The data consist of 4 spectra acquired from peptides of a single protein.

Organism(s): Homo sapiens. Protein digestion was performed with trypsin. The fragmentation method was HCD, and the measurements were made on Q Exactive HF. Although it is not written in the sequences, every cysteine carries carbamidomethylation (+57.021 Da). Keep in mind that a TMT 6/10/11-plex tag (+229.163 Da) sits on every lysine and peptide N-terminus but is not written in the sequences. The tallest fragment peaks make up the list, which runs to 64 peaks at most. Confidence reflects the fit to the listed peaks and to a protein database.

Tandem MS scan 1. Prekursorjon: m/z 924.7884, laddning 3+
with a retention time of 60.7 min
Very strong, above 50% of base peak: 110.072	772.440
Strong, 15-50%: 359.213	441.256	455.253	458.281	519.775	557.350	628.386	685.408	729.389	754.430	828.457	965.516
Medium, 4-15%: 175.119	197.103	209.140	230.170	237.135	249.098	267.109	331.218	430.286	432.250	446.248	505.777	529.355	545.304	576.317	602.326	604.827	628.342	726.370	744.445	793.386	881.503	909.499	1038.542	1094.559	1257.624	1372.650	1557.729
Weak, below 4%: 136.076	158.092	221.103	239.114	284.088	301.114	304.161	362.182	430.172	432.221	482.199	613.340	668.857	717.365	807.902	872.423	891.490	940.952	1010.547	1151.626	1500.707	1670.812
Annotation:
175.119  y1
304.161  y2
432.221  y3
545.304  y4
793.386  y6
359.213  b1
458.281  b2
557.350  b3
628.386  b4
685.408  b5
772.440  b6
909.499  b7
455.253  b7 2+
1038.542  b8
519.775  b8 2+
1151.626  b9
576.317  b9 2+
604.827  b10 2+
668.857  b11 2+
726.370  b12 2+
807.902  b13 2+
872.423  b14 2+
940.952  b15 2+
158.092  y1-NH3
628.342  y5-CH4SO
729.389  y6-CH4SO
828.457  y7-CH4SO
965.516  y8-CH4SO
1094.559  y9-CH4SO
1257.624  y10-CH4SO
1372.650  y11-CH4SO
1500.707  y12-CH4SO
1557.729  y13-CH4SO
1670.812  y14-CH4SO
754.430  b6-H2O
891.490  b7-H2O
446.248  b7-H2O 2+
717.365  b12-H2O 2+
331.218  a1
430.286  a2
529.355  a3
744.445  a6
881.503  a7
1010.547  a8
209.140  HV-CO internal
237.135  HV internal
239.114  HE-CO internal
249.098  HE-H2O internal
267.109  HE internal
301.114  GQD internal
430.172  YEH internal
110.072  H immonium
136.076  Y immonium
230.170  intact tag
Best match: EVVAGSHELGQDYEHVTM[Oxidation]LQER - 99%

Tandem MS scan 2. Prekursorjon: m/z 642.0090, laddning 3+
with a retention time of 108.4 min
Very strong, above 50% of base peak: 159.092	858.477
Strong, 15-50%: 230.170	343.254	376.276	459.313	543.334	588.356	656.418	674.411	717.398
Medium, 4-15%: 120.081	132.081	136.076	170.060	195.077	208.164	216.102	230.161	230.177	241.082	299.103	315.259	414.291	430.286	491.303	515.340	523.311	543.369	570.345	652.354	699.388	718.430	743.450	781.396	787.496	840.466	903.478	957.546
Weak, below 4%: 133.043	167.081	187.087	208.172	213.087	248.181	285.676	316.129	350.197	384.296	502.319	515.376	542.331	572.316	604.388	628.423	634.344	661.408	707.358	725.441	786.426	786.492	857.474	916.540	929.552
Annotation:
376.276  y1
523.311  y2
652.354  y3
781.396  y4
343.254  b1
414.291  b2
543.334  b3
656.418  b4
743.450  b5
858.477  b6
957.546  b7
459.313  y2-CH4SO
588.356  y3-CH4SO
634.344  y3-H2O
717.398  y4-CH4SO
903.478  y5-CH4SO
725.441  b5-H2O
840.466  b6-H2O
315.259  a1
515.340  a3
628.423  a4
929.552  a7
316.129  WE internal
159.092  W immonium
230.170  intact tag
Best match: LAEISDVWEEM[Oxidation]K - 99%

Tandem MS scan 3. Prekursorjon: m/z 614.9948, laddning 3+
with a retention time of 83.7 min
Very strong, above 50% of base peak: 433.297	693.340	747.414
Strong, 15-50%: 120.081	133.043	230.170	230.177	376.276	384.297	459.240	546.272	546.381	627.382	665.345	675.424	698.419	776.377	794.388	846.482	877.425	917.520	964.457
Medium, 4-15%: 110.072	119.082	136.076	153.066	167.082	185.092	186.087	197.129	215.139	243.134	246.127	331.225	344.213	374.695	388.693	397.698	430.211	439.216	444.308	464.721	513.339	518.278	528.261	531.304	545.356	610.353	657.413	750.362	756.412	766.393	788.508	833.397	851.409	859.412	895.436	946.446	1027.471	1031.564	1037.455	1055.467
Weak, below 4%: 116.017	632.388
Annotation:
376.276  y1
433.297  y2
546.381  y3
675.424  y4
788.508  y5
344.213  b1
459.240  b2
546.272  b3
693.340  b4
794.388  b5
895.436  b6
1055.467  b7
657.413  y4-H2O
528.261  b3-H2O
776.377  b5-H2O
877.425  b6-H2O
1037.455  b7-H2O
518.278  a3
665.345  a4
766.393  a5
1027.471  a7
215.139  IE-CO internal
243.134  IE internal
120.081  F immonium
133.043  C(cam) immonium
230.170  intact tag
Best match: NDSFTTCIELGK - 99%

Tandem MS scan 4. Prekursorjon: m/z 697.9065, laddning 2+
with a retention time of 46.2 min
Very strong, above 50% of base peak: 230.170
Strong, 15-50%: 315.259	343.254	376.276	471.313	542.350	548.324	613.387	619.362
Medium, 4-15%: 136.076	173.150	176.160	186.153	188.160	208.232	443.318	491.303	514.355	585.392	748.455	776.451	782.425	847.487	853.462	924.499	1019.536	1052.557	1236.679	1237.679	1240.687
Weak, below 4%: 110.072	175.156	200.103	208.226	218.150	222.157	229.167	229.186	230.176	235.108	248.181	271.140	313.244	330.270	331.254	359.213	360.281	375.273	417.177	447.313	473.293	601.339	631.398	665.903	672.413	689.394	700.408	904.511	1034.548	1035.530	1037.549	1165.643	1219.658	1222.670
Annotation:
376.276  y1
491.303  y2
548.324  y3
619.362  y4
782.425  y5
853.462  y6
924.499  y7
1052.557  y8
343.254  b1
471.313  b2
542.350  b3
613.387  b4
776.451  b5
847.487  b6
904.511  b7
1019.536  b8
473.293  y2-H2O
1034.548  y8-H2O
1035.530  y8-NH3
315.259  a1
443.318  a2
514.355  a3
585.392  a4
748.455  a5
689.394  precursor-NH3 2+
200.103  QA internal
235.108  AY internal
271.140  QAA internal
136.076  Y immonium
230.170  intact tag
Best match: LQAAYAGDK - 99%

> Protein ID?
Spectrin beta chain, non-erythrocytic 1 (SPTBN1, Q01082).